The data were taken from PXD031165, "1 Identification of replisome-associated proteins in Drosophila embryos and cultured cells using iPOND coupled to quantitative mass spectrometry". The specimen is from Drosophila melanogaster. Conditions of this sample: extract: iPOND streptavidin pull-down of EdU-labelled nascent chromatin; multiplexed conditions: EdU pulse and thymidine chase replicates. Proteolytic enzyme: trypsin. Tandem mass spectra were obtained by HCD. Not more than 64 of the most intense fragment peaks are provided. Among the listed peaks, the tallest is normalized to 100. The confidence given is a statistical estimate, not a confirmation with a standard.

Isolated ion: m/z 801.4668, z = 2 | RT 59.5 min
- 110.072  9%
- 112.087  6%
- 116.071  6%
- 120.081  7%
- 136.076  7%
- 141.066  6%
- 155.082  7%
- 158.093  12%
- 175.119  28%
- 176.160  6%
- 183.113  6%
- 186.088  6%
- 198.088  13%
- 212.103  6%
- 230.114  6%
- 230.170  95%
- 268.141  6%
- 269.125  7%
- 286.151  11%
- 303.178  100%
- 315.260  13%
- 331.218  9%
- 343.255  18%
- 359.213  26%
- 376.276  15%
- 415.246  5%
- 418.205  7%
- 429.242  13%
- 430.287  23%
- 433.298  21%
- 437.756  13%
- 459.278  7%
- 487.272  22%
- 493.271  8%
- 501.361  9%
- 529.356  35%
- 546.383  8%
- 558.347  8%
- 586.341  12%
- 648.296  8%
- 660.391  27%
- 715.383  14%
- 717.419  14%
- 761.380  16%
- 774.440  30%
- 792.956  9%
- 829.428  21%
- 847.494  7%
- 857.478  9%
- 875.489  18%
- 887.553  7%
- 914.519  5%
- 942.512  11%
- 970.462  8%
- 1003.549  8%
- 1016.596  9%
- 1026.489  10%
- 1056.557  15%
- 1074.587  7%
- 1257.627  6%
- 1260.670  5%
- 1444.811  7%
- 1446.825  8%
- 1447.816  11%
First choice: [TMT6plex]-EQVENLNIGK[TMT6plex]
How sure: very strong
Modifications: a TMT 6/10/11-plex tag on the N-terminus and a TMT 6/10/11-plex tag on K10; Molecular formula: C64[13C]8H122N16[15N]2O22; Theoretical neutral mass: 1600.9190 Da; Precursor error: +0.0 ppm; Matched intensity: 38%; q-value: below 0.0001; Protein: Thioredoxin domain-containing protein 5 homolog (prtp, Q9VYV3); Protein positions: 158-167; Organism: Drosophila melanogaster; Measured neutral mass: 1600.919 Da; Stretches of unproven order: none
Marked peaks: y1 at 376.276, y2 at 433.298, y3 at 546.383, y6 at 887.553, y7 at 1016.596, b1 at 359.213, b2 at 487.272, b3 at 586.341, b4 at 715.383, b5 at 829.428, b6 at 942.512, b7 at 1056.557, y3-NH3 at 529.356, a1 at 331.218, a2 at 459.278, a3 at 558.347, a6 at 914.519, precursor-NH3++ at 792.956, intact tag at 230.170